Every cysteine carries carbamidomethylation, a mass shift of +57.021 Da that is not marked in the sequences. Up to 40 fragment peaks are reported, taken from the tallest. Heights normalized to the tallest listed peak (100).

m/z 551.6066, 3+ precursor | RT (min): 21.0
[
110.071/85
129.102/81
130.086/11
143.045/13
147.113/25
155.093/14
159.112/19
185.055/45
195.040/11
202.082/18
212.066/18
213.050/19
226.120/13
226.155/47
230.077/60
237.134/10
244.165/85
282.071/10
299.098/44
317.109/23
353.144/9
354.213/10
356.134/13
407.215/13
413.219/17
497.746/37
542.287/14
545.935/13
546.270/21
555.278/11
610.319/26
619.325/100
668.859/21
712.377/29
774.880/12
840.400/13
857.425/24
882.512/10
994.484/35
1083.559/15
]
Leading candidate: DNSVHW[Dioxidation]ERPQKPK [0.90]
Modified residues: dioxidation on W6
Precursor mass error: -5.3 ppm
Matched intensity: 74%
Backbone bonds with an ion: 6 of 12
Neutral mass: 1651.798 Da
Residues the ladder does not order: D1-N2, H5-W6, E7-K11
Assignments: 110.071 [imm(H)]; 129.102 [y1-H2O]; 130.086 [y1-NH3]; 147.113 [y1]; 202.082 [a2]; 212.066 [b2-H2O]; 213.050 [b2-NH3]; 226.120 [int. PQ]; 226.155 [y2-H2O]; 230.077 [b2]; 237.134 [int. VH]; 244.165 [y2]; 299.098 [b3-H2O]; 317.109 [b3]; 354.213 [int. PQK]; 356.134 [int. HW[Dioxidation]]; 542.287 [y8-NH3++]; 545.935 [p-NH3+++]; 546.270 [p-NH3+++ iso1]; 610.319 [y9-H2O++]; 619.325 [y9++]; 668.859 [y10++]; 712.377 [y11++]; 882.512 [y7]; 1083.559 [y8-NH3]

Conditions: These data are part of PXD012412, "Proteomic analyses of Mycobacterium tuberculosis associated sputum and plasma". The study covers Mycobacterium tuberculosis and Homo sapiens. Experimental condition: material: blood plasma; extract: FASP tryptic digest. Enzyme: trypsin. The spectra come from Q Exactive, and fragmentation was by HCD.